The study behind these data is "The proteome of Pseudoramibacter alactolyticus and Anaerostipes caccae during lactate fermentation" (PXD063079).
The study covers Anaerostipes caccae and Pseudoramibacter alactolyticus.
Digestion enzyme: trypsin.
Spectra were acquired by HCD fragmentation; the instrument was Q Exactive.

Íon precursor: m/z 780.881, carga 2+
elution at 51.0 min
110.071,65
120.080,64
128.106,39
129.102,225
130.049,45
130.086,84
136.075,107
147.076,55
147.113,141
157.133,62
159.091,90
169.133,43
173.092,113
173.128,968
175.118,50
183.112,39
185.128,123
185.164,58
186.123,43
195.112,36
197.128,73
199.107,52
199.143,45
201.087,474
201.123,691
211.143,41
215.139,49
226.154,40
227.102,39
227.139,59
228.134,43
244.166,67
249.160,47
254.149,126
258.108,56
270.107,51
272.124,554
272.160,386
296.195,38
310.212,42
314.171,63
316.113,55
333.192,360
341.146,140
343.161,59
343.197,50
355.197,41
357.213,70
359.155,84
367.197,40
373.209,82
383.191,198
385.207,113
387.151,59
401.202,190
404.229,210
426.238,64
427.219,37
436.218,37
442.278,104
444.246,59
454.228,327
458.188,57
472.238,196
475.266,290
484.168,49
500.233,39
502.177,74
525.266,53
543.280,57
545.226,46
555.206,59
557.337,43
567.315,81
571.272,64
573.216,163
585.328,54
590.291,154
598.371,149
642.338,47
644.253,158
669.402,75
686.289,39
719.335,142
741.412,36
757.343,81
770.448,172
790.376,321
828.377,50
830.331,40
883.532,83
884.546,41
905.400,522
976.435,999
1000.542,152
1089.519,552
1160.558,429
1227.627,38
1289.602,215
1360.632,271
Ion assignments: y(1) 147.11, y(2) 333.19, y(3) 404.23, y(4) 475.27, y(5) 590.29, y(6) 719.34, y(7) 790.38, y(8) 905.40, y(9) 976.44, y(10) 1089.52, y(11) 1160.56, y(12) 1289.60, y(13) 1360.63, b(2) 201.12, b(3) 272.16, b(4) 401.20, b(5) 472.24, b(6) 585.33, y(1)-H2O 129.10, y(1)-NH3 130.09, b(2)-H2O 183.11, b(3)-H2O 254.15, b(4)-H2O 383.19, b(5)-H2O 454.23, b(6)-H2O 567.32, a(2) 173.13, a(3) 244.17, a(4) 373.21, a(5) 444.25, int(IA-CO) 157.13, int(AE-CO) 173.09, int(IA) 185.13, int(AE) 201.09, int(ADA) 258.11, int(AEA) 272.12, int(IAE) 314.17, int(DAE) 316.11, int(IAEA) 385.21, int(ADAE) 387.15, imm W 159.09
Proposed sequence: SIAEALADAEDAAWK
Confidence: 0.99
Close rivals: none in contention
Modified residues: none
Calculated monoisotopic mass: 1559.7468 Da
Explained intensity: 73%
Backbone bonds with an ion: 13 of 14
Source protein: phosphoenolpyruvate--glycerone phosphotransferase (dhaL, E6MJW9)
Protein positions: 161-175
Measured neutral mass: 1559.747 Da